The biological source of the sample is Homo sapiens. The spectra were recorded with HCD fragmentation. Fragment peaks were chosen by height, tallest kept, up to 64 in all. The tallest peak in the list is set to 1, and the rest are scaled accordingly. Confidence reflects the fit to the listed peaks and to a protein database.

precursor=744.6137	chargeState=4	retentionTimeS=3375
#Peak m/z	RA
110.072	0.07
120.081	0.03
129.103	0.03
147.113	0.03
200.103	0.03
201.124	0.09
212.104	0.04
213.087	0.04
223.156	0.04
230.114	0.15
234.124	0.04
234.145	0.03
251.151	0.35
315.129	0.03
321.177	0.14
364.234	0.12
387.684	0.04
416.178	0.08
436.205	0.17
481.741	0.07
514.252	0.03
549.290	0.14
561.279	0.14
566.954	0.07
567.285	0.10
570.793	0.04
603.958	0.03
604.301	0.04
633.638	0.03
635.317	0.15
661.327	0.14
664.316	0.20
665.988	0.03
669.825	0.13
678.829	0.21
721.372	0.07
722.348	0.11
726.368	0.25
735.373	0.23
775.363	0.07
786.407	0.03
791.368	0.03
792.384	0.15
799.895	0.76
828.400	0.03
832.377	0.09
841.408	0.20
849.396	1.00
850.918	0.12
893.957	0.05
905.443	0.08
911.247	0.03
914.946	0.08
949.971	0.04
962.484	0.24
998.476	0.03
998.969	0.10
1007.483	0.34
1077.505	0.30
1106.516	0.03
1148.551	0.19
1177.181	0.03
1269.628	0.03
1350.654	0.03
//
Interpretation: LHLENDAPHLESLETQADLGQDLDSSK, secure
Calculated mass: 2974.4156 Da | Explained intensity: 87% | Cleavages seen: 22 of 26 | Observed mass: 2974.426 Da
Peak identities: 147.113 (y1 +K), 234.145 (y2 +S), 321.177 (y3 +S), 436.205 (y4 +D), 549.290 (y5 +L), 664.316 (y6 +D), 792.384 (y7 +Q), 849.396 (y8 +G), 962.484 (y9 +L), 481.741 (y9 2+), 1077.505 (y10 +D), 1148.551 (y11 +A), 828.400 (y23 3+), 251.151 (b2 +LH), 364.234 (b3 +L), 722.348 (b6 +END), 514.252 (b9 2+ +APH), 570.793 (b10 2+ +L), 1269.628 (b11 +E), 635.317 (b11 2+), 678.829 (b12 2+ +S), 735.373 (b13 2+ +L), 799.895 (b14 2+ +E), 567.285 (b15 3+ +T), 949.971 (b17 2+ +QA), 633.638 (b17 3+), 1007.483 (b18 2+ +D), 129.103 (y1-H2O), 387.684 (y7-H2O 2+), 832.377 (y8-NH3), 775.363 (b7-H2O), 669.825 (b12-H2O 2+), 726.368 (b13-H2O 2+), 841.408 (b15-H2O 2+), 905.443 (b16-H2O 2+), 998.476 (b18-H2O 2+), 998.969 (b18-NH3 2+), 223.156 (a2), 200.103 (int. QA), 201.124 (int. SL), 212.104 (int. TQ-H2O), 230.114 (int. TQ), 315.129 (int. QAD), 416.178 (int. TQAD), 110.072 (imm H)